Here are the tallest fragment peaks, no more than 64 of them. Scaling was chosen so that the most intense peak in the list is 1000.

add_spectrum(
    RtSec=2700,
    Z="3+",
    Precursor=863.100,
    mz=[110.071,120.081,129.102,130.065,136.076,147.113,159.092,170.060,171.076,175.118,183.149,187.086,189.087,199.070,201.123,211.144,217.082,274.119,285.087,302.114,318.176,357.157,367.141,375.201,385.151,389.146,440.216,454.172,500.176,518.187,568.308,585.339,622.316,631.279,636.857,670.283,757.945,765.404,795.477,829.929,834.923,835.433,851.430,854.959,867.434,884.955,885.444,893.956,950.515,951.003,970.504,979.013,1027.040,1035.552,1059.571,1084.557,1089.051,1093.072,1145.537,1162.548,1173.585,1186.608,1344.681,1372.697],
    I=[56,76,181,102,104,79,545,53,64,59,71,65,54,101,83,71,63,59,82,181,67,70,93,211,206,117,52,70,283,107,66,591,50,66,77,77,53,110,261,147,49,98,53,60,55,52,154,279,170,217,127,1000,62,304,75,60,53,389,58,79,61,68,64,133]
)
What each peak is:
147.11  y1 +K
318.18  y3 +GN
375.20  y4 +G
585.34  y6 +PL
795.48  y8 +PL
1059.57  y10 +YT
636.86  y12 2+ +GR
765.40  y14 2+ +QE
829.93  y15 2+ +E
893.96  y16 2+ +Q
950.52  y17 2+ +L
979.01  y18 2+ +G
1035.55  y19 2+ +L
1093.07  y20 2+ +D
217.08  b2 +ES
518.19  b4 +WD
631.28  b5 +L
129.10  y1-H2O
568.31  y6-NH3
884.96  y16-H2O 2+
885.44  y16-NH3 2+
970.50  y18-NH3 2+
1027.04  y19-NH3 2+
1084.56  y20-NH3 2+
199.07  b2-H2O
385.15  b3-H2O
500.18  b4-H2O
670.28  b6-H2O
189.09  a2
183.15  int PL-CO
211.14  int PL
274.12  int SW
302.11  int WD
389.15  int SWD
136.08  Imm-Y
159.09  Imm-W
Match: ESWDLGLQEQEGRYTPLPLGGNK (99%)
Elemental formula: C114H175N31O38; Calculated mass: 2586.2714 Da; Backbone bonds with an ion: 15 of 22; Neutral mass: 2586.278 Da; Order taken from the database: E1-S2, Q10-E11, G12-R13, Y14-T15, P16-L17, P18-L19, G21-N22

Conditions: Sample conditions: run type: standard. The fragments were produced by HCD. Material: synthetic peptides.